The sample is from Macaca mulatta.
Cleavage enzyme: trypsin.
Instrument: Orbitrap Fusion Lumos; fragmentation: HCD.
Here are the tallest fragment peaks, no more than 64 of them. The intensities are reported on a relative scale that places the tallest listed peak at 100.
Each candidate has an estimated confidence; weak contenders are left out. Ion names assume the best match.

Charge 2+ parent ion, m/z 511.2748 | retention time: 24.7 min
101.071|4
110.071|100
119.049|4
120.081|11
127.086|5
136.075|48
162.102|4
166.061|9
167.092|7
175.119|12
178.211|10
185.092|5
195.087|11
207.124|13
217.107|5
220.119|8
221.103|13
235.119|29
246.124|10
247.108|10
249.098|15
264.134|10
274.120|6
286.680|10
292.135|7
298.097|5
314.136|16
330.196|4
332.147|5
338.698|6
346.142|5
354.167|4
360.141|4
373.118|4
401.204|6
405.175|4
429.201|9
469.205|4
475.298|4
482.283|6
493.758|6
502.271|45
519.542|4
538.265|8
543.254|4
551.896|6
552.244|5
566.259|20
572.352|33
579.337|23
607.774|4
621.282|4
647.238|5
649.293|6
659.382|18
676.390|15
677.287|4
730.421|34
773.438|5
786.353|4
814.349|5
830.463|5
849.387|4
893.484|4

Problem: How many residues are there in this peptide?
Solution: 9 residues.

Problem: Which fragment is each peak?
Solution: 175.119 [y1], 475.298 [y4], 572.352 [y5], 286.680 [y5^2], 659.382 [y6], 330.196 [y6^2], 730.421 [y7], 893.484 [y8], 274.120 [b2-18], 346.142 [b3-17], 101.071 [a1], 264.134 [a2], 502.271 [prec-18^2], 136.075 [imm. Y]

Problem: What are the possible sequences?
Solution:
- QYASPTAKR [99%]

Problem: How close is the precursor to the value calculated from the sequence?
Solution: By calculation the m/z is 511.2749, which means an error of -0.2 ppm.

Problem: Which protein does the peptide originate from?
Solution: Complement C4-B preproprotein (C4B, H9YW54), residues 693 to 701; number of other genes with the same peptide: 3.

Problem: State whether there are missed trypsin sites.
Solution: The chain stayed uncut after K8, which makes 1.

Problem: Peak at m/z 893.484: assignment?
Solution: Assignment for m/z 893.484: y8, i.e. the last 8 residues (YASPTAKR), charge 1+.